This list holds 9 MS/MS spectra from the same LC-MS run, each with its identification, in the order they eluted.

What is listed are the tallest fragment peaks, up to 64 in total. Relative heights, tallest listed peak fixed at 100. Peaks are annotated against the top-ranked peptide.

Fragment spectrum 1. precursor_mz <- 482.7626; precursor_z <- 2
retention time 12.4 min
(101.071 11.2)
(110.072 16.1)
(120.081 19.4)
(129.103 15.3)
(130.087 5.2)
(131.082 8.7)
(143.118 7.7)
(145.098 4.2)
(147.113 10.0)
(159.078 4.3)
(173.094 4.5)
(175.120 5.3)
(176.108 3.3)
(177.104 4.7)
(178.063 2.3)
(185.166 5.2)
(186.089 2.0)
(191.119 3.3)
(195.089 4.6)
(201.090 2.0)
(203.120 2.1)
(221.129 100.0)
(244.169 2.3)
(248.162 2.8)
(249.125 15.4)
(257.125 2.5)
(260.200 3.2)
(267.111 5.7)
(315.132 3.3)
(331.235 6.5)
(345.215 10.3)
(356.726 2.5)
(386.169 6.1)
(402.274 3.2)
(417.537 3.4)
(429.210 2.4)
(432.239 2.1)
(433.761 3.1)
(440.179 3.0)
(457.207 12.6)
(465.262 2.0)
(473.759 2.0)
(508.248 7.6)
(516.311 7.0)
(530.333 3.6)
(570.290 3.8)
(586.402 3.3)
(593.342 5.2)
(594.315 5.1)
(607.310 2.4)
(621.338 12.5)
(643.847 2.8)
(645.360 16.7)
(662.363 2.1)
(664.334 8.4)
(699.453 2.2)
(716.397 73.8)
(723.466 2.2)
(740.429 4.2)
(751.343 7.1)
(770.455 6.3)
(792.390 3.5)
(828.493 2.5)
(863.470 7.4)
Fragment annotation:
- imm F, 120.081
- y1-H2O, 129.103
- y1-NH3, 130.087
- y1, 147.113
- int AE-CO, 173.094
- int NA, 186.089
- int AE, 201.090
- a2, 221.129
- b2, 249.125
- int NAA, 257.125
- y2, 260.200
- int AEN, 315.132
- y3, 331.235
- int AENA, 386.169
- y4, 402.274
- y8^2, 432.239
- precursor-H2O^2, 473.759
- y5, 516.311
- y6, 645.360
- y7, 716.397
- y8, 863.470
ID: TFAENAAIK, 0.99
Error: +8.4 ppm
Organism: Acididesulfobacillus acetoxydans

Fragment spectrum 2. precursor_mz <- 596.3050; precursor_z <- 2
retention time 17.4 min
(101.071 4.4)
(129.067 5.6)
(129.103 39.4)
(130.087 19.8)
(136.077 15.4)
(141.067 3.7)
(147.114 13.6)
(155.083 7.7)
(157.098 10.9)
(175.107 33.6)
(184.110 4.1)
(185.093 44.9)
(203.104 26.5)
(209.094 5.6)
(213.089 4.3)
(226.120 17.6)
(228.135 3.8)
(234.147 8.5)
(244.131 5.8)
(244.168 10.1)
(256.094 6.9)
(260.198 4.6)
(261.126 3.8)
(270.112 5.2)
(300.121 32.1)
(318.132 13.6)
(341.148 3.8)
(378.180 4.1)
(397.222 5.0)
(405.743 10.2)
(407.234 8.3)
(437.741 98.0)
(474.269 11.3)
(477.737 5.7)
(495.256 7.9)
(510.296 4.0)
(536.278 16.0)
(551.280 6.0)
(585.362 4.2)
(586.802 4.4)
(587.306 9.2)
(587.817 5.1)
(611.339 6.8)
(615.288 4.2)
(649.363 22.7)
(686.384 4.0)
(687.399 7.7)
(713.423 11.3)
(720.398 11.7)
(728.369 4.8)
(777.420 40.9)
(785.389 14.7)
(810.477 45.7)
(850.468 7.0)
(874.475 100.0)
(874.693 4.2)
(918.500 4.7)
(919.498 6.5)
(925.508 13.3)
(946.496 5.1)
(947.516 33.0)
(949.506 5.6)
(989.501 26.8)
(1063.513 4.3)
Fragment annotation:
- int GA-CO, 101.071
- int GA, 129.067
- y1-H2O, 129.103
- y1-NH3, 130.087
- y1, 147.114
- int PG, 155.083
- a2, 175.107
- b2-H2O, 185.093
- b2, 203.104
- int DP, 213.089
- int PGA, 226.120
- y2, 260.198
- int M[+15.9949]L, 261.126
- int DPG, 270.112
- b3-H2O, 300.121
- b3, 318.132
- int DPGA, 341.148
- y8-CH4SO^2, 405.743
- y3, 407.234
- y8^2, 437.741
- y9^2, 495.256
- y4, 536.278
- y5-CH4SO, 585.362
- int PGALEM[+15.9949], 615.288
- y5, 649.363
- y7-CH4SO, 713.423
- y6, 720.398
- y7, 777.420
- y8-CH4SO, 810.477
- y8, 874.475
- y9-CH4SO, 925.508
- y9, 989.501
ID: TTDPGALEM[+15.9949]LK, 0.99
Error: +8.5 ppm
Organism: Acididesulfobacillus acetoxydans

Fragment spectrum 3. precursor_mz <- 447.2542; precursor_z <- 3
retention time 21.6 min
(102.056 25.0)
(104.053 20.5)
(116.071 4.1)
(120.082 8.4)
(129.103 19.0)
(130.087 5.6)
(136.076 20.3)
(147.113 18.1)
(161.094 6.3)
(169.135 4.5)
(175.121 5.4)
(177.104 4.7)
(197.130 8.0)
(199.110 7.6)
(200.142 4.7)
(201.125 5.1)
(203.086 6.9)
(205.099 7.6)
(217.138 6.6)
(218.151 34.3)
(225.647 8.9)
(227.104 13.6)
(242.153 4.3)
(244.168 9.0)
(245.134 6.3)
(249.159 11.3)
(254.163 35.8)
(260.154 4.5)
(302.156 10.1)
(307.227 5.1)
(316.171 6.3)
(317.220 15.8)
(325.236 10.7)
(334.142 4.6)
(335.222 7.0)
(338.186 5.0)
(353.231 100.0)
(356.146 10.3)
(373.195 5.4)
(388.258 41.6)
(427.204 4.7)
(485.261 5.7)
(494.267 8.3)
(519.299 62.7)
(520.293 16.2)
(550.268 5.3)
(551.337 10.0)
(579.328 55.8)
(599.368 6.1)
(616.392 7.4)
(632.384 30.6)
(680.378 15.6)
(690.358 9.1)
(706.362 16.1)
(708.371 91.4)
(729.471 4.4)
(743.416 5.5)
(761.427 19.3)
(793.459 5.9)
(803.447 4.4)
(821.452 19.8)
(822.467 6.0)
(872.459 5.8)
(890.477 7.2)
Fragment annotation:
- imm E, 102.056
- imm M, 104.053
- y1-H2O, 129.103
- y1-NH3, 130.087
- y1, 147.113
- int PV-CO, 169.135
- int PV, 197.130
- int PE-CO, 199.110
- y2-H2O, 200.142
- y2-NH3, 201.125
- int MA, 203.086
- int LM-CO, 217.138
- y2, 218.151
- b4^2, 225.647
- int PE, 227.104
- int AVA, 242.153
- int LM, 245.134
- b2, 254.163
- y5^2, 260.154
- int MAV, 302.156
- int LMA, 316.171
- y3, 317.220
- a3, 325.236
- b3-H2O, 335.222
- b3, 353.231
- int PEE, 356.146
- int MAVA, 373.195
- y4, 388.258
- y9-H2O^2, 485.261
- y9^2, 494.267
- y5, 519.299
- a5, 551.337
- b5, 579.328
- y6, 632.384
- a6, 680.378
- b6-H2O, 690.358
- b6, 708.371
- y7-H2O, 743.416
- y7, 761.427
- a7, 793.459
- b7-H2O, 803.447
- b7, 821.452
- y8-H2O, 872.459
- y8, 890.477
ID: RPVPEELMAVAK, 0.99
Error: +5.8 ppm
Organism: Acididesulfobacillus acetoxydans

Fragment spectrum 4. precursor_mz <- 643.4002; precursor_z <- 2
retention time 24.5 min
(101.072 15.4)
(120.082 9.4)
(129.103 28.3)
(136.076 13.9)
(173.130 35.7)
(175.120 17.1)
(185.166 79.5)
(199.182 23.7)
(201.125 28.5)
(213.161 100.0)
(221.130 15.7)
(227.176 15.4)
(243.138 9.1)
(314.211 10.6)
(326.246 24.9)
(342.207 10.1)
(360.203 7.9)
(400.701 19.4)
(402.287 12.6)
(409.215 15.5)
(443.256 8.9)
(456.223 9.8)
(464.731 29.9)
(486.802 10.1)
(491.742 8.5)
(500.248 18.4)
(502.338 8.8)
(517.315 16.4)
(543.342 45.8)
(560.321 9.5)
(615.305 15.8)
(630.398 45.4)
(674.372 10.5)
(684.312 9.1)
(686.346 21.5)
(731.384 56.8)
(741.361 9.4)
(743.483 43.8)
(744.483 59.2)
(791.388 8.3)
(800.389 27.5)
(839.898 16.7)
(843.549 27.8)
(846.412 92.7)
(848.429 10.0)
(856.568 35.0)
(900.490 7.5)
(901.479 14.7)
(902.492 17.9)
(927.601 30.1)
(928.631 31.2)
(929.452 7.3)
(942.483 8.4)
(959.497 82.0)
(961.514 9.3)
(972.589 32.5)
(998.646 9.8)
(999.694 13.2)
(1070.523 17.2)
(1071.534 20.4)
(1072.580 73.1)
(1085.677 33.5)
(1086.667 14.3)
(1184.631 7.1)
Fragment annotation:
- a2, 173.130
- y1, 175.120
- b2, 201.125
- b3, 314.211
- int LEV, 342.207
- b4, 443.256
- y8^2, 486.802
- y4, 502.338
- y9^2, 543.342
- y6, 744.483
- y7, 843.549
- y8, 972.589
- y9, 1085.677
ID: SILEVNKLTLR, 0.99
Error: +7.2 ppm
Organism: Acididesulfobacillus acetoxydans
Probable co-eluting peptide: IVILDGNSLANR (2+), giving b2 213.161, b3 326.246, y3 360.203, y5 560.321, y7 731.384, y8 846.412, y9 959.497, y10 1072.580

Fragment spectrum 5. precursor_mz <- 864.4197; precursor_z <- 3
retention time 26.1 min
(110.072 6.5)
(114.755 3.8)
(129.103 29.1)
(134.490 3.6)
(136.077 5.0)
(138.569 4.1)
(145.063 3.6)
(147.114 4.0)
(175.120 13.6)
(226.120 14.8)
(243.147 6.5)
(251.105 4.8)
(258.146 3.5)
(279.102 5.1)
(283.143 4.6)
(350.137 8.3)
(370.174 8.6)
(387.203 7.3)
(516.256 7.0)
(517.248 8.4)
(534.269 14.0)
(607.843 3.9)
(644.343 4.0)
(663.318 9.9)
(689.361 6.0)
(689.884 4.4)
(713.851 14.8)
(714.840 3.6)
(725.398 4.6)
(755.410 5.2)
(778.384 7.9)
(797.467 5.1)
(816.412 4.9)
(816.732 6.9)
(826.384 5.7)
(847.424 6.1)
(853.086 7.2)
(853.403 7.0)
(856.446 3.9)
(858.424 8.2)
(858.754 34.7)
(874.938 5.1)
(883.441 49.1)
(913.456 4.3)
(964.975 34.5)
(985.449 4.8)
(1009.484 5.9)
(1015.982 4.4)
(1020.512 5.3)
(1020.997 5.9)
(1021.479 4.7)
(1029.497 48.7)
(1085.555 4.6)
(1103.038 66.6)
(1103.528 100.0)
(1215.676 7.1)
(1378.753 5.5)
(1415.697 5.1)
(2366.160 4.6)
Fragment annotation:
- imm H, 110.072
- imm Y, 136.077
- b2, 145.063
- y1, 175.120
- int NK, 243.147
- b4-NH3, 370.174
- b4, 387.203
- b5-H2O, 516.256
- b5-NH3, 517.248
- b5, 534.269
- b6, 663.318
- y11^2, 713.851
- y12^2, 778.384
- b7, 826.384
- precursor-H2O^3, 858.424
- precursor-NH3^3, 858.754
- y14-NH3^2, 874.938
- y14^2, 883.441
- y15^2, 964.975
- y8-H2O, 1009.484
- y16-NH3^2, 1020.997
- y16^2, 1029.497
- y17^2, 1103.038
ID: SGNKFEYPIEWGRDLQTEHER, 0.90
Error: +6.6 ppm
Organism: Acididesulfobacillus acetoxydans

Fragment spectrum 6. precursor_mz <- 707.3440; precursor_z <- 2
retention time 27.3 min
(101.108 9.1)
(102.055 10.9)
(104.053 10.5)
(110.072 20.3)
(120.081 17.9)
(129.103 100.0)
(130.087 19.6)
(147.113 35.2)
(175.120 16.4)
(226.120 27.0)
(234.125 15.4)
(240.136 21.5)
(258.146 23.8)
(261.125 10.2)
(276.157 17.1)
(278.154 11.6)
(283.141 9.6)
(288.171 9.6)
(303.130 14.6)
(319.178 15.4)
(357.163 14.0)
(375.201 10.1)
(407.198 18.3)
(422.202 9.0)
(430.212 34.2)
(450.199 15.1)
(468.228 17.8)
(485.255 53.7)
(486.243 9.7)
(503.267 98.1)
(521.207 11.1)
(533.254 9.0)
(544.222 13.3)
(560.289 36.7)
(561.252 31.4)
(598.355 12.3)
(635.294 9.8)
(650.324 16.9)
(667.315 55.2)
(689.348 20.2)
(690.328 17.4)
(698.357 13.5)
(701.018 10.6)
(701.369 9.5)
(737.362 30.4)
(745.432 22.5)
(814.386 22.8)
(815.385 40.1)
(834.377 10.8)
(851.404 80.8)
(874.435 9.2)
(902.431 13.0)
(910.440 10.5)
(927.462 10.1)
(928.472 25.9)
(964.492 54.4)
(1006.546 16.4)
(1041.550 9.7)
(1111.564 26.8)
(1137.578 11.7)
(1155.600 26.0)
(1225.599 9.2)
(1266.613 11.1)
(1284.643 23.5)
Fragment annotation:
- imm E, 102.055
- imm F, 120.081
- y1, 175.120
- b3, 303.130
- y3, 375.201
- a4, 422.202
- b4, 450.199
- y4-H2O, 485.255
- y4, 503.267
- y5, 650.324
- y6, 737.362
- y7-NH3, 834.377
- y7, 851.404
- y8, 964.492
- y9, 1111.564
- y10, 1225.599
ID: TSNFLNSFQAER, 0.99
Error: +3.5 ppm
Organism: Acididesulfobacillus acetoxydans
Probable co-eluting peptide: KENLLFPYMEK (2+), giving y1 147.113, b2 258.146, y2 276.157, y3 407.198, b5 598.355, y5 667.315, b6 745.432, y6 814.386

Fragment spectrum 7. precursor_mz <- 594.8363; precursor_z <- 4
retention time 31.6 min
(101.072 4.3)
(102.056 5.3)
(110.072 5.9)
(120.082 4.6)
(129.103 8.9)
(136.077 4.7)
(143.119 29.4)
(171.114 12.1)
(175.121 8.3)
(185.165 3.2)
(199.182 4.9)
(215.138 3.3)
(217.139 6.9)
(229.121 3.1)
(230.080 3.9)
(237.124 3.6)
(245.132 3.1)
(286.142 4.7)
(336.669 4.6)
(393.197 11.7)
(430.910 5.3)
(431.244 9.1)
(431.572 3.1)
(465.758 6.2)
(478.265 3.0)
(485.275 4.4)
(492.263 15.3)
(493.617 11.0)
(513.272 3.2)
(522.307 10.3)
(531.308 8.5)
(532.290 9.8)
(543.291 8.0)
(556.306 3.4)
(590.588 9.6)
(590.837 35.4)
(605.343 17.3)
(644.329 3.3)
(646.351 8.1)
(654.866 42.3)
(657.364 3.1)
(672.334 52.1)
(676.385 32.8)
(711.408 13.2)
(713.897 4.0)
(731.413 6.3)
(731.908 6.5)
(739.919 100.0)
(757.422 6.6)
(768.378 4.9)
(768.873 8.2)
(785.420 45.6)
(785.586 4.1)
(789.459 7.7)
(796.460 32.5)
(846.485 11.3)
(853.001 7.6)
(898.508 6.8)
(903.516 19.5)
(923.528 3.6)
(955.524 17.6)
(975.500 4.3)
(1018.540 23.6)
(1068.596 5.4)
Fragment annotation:
- imm Q, 101.072
- imm E, 102.056
- imm H, 110.072
- imm Y, 136.077
- y1, 175.121
- b6^2, 336.669
- y7^2, 465.758
- b9^2, 478.265
- y12^3, 493.617
- y8^2, 522.307
- y13^3, 531.308
- y4, 532.290
- b5, 543.291
- precursor-NH3^4, 590.588
- y9^2, 590.837
- y10-NH3^2, 646.351
- y10^2, 654.866
- b6, 672.334
- y11^2, 711.408
- y12-NH3^2, 731.413
- y12-NH3^2 13C, 731.908
- y12^2, 739.919
- a7, 757.422
- b7, 785.420
- y13^2, 796.460
- y14^2, 853.001
- b8, 898.508
- b9, 955.524
- b10, 1068.596
ID: VRDTAELLGIQHLLERPPYR, 0.99
Error: +3.7 ppm
Organism: Acididesulfobacillus acetoxydans
Probable co-eluting peptide: GLDGGLALVMSR (2+), giving b2 171.114, b3 286.142, y3 393.197, y4 492.263, b6 513.272, y5 605.343, y6 676.385, y8 846.485, y9 903.516, y10 1018.540

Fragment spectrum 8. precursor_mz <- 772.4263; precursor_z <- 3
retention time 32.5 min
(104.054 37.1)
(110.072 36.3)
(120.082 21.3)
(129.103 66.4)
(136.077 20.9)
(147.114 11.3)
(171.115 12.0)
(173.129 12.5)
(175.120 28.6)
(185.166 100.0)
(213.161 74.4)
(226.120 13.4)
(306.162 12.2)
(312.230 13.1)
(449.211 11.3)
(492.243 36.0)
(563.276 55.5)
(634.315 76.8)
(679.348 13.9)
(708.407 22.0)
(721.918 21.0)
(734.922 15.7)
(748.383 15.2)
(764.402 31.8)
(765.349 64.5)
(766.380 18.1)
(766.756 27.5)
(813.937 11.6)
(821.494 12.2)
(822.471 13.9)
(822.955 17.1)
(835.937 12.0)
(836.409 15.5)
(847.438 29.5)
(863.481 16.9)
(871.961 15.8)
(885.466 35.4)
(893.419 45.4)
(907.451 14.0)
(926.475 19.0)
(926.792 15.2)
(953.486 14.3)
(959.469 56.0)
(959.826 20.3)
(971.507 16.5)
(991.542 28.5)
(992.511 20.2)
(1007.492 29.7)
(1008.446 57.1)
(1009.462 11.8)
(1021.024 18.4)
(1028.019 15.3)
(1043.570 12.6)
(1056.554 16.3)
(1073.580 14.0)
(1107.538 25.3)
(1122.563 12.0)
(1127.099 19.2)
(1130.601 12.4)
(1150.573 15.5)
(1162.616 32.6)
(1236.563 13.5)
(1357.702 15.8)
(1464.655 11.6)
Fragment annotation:
- imm H, 110.072
- imm Y, 136.077
- y1, 175.120
- y6, 708.407
- y13^2, 734.922
- precursor-NH3^3, 766.756
- y7, 821.494
- b7, 847.438
- b8-H2O, 926.475
- b9, 1043.570
- b10, 1130.601
- b12, 1357.702
ID: LREEYGVPVSINHLTYGLVR, 0.90
Error: +5.9 ppm
Organism: Acididesulfobacillus acetoxydans
Probable co-eluting peptide: IVVAYDKTGKPITTHDLEVDGAMAAWMR (4+), giving b2 213.161, y2 306.162, b3 312.230, y3 492.243, y4 563.276, y5 634.315, y8 893.419, y9 1008.446, y11 1236.563

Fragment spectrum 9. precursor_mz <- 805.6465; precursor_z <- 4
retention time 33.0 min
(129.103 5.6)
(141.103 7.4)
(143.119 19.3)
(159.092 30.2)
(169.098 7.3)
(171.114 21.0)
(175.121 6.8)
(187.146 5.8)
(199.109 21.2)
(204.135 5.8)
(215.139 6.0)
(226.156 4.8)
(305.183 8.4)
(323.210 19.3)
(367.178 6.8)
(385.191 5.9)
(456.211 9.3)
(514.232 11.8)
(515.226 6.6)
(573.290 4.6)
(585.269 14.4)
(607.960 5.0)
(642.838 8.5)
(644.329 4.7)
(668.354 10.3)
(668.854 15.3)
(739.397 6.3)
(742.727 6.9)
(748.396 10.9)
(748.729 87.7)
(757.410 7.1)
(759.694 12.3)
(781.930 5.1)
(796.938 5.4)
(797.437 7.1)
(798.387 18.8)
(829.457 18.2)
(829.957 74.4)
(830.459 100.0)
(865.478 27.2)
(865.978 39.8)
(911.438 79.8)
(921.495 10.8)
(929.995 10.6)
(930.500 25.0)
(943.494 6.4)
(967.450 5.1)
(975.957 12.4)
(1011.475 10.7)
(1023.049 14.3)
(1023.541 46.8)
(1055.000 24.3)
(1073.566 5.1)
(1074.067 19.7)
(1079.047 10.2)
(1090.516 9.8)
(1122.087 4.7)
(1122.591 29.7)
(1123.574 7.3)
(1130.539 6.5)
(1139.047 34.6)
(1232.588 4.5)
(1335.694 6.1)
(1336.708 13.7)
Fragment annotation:
- imm W, 159.092
- y1, 175.121
- a2, 187.146
- b2, 215.139
- int PASAE, 456.211
- b6, 573.290
- y14^3, 607.960
- b8-H2O, 739.397
- b8, 757.410
- y19^3, 759.694
- y12^2, 798.387
- y14^2, 911.438
- b9, 943.494
- y15-NH3^2, 967.450
- y15^2, 975.957
- y16^2, 1011.475
- y17^2, 1055.000
- y18^2, 1090.516
- y19^2, 1139.047
ID: LTSAAELAWPASAEPEPYEFDREIYAHR, 0.90
Error: +8.1 ppm
Organism: Acididesulfobacillus acetoxydans

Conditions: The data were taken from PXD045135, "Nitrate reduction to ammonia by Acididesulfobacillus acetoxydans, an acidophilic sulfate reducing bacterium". The specimen is from Acididesulfobacillus acetoxydans. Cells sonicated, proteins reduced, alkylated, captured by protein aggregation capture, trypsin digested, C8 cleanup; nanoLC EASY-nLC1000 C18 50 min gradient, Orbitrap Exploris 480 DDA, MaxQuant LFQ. Sample details: strain: DSM 29876; material: cells; medium: anoxic basal medium with glycerol and yeast extract; time: mid-exponential phase; treatment: nitrate as electron acceptor (20 mM nitrate). Enzyme used for proteolysis: trypsin. Spectra were acquired by HCD fragmentation; the instrument was Orbitrap Exploris 480.